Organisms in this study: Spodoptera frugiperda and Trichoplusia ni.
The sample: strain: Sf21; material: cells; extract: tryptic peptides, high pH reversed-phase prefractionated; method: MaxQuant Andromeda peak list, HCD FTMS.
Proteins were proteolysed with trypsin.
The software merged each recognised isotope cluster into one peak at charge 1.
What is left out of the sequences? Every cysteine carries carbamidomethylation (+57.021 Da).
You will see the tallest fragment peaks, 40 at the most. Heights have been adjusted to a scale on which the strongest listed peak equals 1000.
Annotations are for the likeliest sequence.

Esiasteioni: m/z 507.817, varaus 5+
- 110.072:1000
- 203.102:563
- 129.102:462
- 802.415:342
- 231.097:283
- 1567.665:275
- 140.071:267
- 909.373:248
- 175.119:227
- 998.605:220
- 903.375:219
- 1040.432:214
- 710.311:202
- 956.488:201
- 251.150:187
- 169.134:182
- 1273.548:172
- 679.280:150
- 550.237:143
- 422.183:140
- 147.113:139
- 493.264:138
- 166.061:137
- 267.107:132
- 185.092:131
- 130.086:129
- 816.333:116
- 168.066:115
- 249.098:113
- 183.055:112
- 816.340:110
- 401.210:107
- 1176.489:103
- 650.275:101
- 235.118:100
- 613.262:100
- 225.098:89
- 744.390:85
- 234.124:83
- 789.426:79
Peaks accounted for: 175.119 = y1, 422.183 = y3, 550.237 = y4, 679.280 = y5, 816.340 = y6, 903.375 = y7, 1040.432 = y8, 650.275 = y11++, 1567.665 = y15, 231.097 = b2, 267.107 = y4-NH3++, 203.102 = a2, 185.092 = internal-PS, 225.098 = internal-HS, 110.072 = imm. H
Call: TEPPVM[+15.9949]CHGGGPSTAHSHEQCSR - 85%
Calculated mass: 2534.0485 Da | Share of listed intensity explained: 48% | Protein: Double-stranded RNA-binding protein Staufen homolog 2 isoform X1 (LOC118269741, A0A9R0EKM0) | Protein positions: 758-780 | Protein's organism: Spodoptera frugiperda